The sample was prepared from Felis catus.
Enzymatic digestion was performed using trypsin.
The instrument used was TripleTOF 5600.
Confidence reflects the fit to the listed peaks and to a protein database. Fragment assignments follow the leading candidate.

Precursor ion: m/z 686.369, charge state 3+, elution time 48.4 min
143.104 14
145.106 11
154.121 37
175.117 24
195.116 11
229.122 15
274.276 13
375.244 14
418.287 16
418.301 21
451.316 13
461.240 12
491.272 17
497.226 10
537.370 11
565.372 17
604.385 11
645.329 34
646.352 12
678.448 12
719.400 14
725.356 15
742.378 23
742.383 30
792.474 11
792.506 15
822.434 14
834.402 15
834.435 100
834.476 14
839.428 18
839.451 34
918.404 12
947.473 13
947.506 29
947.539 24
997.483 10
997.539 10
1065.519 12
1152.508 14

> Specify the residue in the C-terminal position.
Arginine [R].

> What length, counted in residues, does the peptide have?
It contains 17 residues.

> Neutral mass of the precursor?
M = (m/z − 1.00728) × 3 = 2056.085 Da.

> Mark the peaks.
y1 (175.117) | y5 (461.240) | y7 (645.329) | y8 (742.383) | y9 (839.428) | b2 (604.385) | b3 (719.400) | b4 (834.435) | b5 (947.506) | y8-NH3 (725.356)

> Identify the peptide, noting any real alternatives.
(itraq8)-WLDDLLASPPPSAGSAR - confident, 99%

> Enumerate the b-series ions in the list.
b2, b3, b4 and b5.

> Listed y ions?
y1, y5, y7, y8 and y9.

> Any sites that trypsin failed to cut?
None present.